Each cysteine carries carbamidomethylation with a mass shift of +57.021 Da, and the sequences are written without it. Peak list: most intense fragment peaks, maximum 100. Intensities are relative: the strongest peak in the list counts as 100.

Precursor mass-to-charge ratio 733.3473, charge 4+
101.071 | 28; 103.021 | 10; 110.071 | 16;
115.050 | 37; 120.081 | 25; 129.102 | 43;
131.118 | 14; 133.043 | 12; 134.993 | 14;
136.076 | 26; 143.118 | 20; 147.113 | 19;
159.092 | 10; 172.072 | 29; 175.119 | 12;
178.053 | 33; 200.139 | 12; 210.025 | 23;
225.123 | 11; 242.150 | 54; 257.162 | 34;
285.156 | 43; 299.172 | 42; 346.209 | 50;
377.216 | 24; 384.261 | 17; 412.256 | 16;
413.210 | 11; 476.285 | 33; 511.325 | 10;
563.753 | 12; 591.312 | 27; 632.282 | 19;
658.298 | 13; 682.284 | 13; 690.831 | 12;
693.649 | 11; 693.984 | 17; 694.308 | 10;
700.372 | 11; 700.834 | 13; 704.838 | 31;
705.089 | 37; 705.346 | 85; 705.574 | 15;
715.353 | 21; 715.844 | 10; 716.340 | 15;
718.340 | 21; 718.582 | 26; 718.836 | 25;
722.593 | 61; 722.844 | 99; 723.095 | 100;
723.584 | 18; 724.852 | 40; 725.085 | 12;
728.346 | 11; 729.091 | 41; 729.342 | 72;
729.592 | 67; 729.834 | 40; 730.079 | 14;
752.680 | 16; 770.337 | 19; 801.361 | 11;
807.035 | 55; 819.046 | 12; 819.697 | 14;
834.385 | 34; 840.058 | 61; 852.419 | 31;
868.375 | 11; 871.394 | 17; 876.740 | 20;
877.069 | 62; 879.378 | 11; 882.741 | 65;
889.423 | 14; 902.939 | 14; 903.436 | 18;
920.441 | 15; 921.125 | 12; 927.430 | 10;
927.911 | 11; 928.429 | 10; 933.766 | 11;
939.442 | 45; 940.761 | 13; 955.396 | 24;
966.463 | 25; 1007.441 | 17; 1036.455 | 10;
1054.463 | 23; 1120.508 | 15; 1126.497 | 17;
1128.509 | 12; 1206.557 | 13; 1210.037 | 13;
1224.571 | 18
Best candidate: [Carbamyl]-AGLQVYNKCWKFEHCNFNDVTTR
Estimated confidence: 0.75
Also possible: something else - 0.25
Measured neutral mass: 2929.360 Da
Peak assignments:
705.346 → y6
729.342 → p-NH3^4+ 13C
729.592 → p-NH3^4+ 13C2
882.741 → y20^3+
840.058 → y19^3+
807.035 → y18^3+
939.442 → y22^3+
285.156 → b3
299.172 → internal-GLQ
729.091 → p-NH3^4+
115.050 → b1
705.089 → y22^4+ 13C
257.162 → a3
834.385 → y13^2+
476.285 → y4
852.419 → y7
704.838 → y22^4+
172.072 → b2
101.071 → immonium Q
591.312 → y5
136.076 → immonium Y
966.463 → y8
120.081 → immonium F
377.216 → y3
632.282 → y10^2+
770.337 → y12^2+
903.436 → b14^2+ 13C
693.984 → b16^3+ 13C
1126.497 → y9
1007.441 → y15^2+
110.071 → immonium H
752.680 → y17^3+
920.441 → y21^3+
902.939 → b14^2+
1210.037 → y18^2+
175.119 → y1
563.753 → y9^2+
133.043 → immonium C(cam)
1128.509 → y17^2+
693.649 → b16^3+
413.210 → b4
927.430 → y14^2+
159.092 → immonium W

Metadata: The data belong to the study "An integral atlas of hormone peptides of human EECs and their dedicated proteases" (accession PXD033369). The sample analysed here came from Homo sapiens. Recorded for this sample: genotype: CPE knockout. Digestion protease: trypsin. The mass spectrometer used for acquisition was Orbitrap Exploris 480.